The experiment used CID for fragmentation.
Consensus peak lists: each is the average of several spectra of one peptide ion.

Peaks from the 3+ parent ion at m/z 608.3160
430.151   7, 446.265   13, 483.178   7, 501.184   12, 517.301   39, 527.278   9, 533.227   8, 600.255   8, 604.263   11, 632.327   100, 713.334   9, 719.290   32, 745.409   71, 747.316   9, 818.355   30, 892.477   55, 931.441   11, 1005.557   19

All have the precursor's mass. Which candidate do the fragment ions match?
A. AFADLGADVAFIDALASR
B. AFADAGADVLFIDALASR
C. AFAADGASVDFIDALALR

B fits best.

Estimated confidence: very strong, 99%
Peaks accounted for: 446.265 = y(4); 517.301 = y(5); 632.327 = y(6); 745.409 = y(7); 892.477 = y(8); 1005.557 = y(9); 533.227 = b(6); 604.263 = b(7); 719.290 = b(8); 818.355 = b(9); 931.441 = b(10)